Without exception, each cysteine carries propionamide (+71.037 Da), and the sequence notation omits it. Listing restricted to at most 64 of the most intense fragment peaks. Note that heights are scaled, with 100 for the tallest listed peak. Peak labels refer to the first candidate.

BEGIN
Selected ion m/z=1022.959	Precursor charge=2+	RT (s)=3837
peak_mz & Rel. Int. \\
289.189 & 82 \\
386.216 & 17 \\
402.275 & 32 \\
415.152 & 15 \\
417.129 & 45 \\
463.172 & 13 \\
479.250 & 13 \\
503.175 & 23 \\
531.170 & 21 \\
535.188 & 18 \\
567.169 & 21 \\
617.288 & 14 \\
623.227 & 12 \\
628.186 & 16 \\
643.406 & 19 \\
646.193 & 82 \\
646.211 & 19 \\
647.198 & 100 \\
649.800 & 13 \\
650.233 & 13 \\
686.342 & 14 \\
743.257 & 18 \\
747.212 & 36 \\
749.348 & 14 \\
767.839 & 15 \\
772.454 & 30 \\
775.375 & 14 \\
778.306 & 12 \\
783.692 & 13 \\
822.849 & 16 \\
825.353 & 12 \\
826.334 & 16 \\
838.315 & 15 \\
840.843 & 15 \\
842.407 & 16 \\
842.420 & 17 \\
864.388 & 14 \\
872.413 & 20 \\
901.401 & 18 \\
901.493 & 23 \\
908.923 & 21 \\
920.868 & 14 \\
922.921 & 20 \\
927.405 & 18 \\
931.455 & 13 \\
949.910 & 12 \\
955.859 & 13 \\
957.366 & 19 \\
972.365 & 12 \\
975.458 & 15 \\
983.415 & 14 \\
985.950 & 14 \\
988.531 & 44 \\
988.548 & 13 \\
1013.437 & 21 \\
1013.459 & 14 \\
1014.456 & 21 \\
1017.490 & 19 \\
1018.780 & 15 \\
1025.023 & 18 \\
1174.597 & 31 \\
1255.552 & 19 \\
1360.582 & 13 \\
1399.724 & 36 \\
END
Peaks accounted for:
y3 289.189
y4 402.275
y6 643.406
y7 772.454
y8 901.493
y9 988.531
y10 1174.597
y12 1399.724
y15++ 872.413
b4 417.129
b5 531.170
b6 646.193
b7 743.257
b6-H2O 628.186
a5 503.175
precursor-NH3++ 1014.456
Rank 1: DDAN[+0.9840]NDPQWSEEQLIAAK - 65% / DDANN[+0.9840]DPQWSEEQLIAAK - 35%
Same sequence; the site is what is uncertain.
From protein: Bifunctional phosphoribosylaminoimidazole carboxylase/phosphoribosylaminoimidazole succinocarboxamide synthetase (PAICS, P22234)
Residues: 132-149
Species: Homo sapiens
Neutral mass: 2043.903 Da

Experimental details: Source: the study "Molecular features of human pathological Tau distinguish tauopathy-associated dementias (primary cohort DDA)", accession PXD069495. The sample derives from Homo sapiens. Pathological Tau was isolated from post-mortem brains of people with different tauopathies (Alzheimer disease, familial AD, chronic traumatic encephalopathy, corticobasal degeneration, Pick's disease, progressive supranuclear palsy, dementia with Lewy bodies) and healthy controls to map disease-specific post-translational modifications. This subset holds data-dependent acquisition runs of sarkosyl-insoluble Tau fractions from Alzheimer disease and chronic traumatic encephalopathy cases. Conditions of this sample: material: cerebral cortex; clinical group: chronic traumatic encephalopathy; extract: sarkosyl-insoluble fraction. The enzyme used for digestion was trypsin. The measurements were made on timsTOF Pro.